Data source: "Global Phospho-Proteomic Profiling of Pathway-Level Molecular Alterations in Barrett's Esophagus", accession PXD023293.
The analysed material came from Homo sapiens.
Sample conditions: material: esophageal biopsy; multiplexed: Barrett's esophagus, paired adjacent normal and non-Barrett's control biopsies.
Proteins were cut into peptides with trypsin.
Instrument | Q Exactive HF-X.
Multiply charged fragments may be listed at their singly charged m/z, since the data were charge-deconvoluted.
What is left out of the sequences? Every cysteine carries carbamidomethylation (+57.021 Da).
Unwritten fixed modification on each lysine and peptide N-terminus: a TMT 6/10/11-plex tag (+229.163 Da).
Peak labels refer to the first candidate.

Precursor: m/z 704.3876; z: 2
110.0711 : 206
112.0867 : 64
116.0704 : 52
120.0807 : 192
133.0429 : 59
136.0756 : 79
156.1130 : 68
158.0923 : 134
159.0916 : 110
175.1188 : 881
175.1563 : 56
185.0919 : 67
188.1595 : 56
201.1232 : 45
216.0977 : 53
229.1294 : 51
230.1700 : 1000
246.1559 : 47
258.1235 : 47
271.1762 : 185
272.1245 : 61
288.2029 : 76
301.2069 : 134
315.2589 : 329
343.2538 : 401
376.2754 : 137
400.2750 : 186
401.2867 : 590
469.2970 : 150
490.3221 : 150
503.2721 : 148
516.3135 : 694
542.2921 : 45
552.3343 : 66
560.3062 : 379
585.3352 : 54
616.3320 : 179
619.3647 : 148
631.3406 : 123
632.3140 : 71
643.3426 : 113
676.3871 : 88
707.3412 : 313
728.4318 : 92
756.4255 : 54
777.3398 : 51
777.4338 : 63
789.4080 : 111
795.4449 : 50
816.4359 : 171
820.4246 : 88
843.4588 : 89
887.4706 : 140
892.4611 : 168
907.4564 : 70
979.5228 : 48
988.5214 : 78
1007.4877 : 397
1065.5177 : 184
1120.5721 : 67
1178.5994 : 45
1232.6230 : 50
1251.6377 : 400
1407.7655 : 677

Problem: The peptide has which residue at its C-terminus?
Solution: R, arginine.

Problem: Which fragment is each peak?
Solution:
m/z 175.1188: y_1
m/z 288.2029: y_2
m/z 401.2867: y_3
m/z 516.3135: y_4
m/z 631.3406: y_5
m/z 789.4080: y_7
m/z 1065.5177: y_9
m/z 343.2538: b_1
m/z 490.3221: b_2
m/z 619.3647: b_3
m/z 676.3871: b_4
m/z 777.4338: b_5
m/z 892.4611: b_6
m/z 1007.4877: b_7
m/z 1120.5721: b_8
m/z 158.0923: y_1-NH3
m/z 271.1762: y_2-NH3
m/z 315.2589: a_1
m/z 1407.7655: parent
m/z 112.0867: immonium R-NH3
m/z 120.0807: immonium F
m/z 230.1700: whole tag

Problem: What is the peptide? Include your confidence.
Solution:
* IFEGTN[+0.9840]DILR (very strong, 99%)

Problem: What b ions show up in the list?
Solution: b1, b2, b3, b4, b5, b6, b7 and b8.

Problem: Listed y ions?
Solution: y1, y2, y3, y4, y5, y7 and y9.

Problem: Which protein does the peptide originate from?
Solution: Very long-chain specific acyl-CoA dehydrogenase, mitochondrial (ACADVL, P49748), residues 460 to 469.

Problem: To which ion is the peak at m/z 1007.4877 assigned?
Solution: You are looking at b_7 at m/z 1007.4877, which corresponds to the first 7 residues (IFEGTND), charge 1+.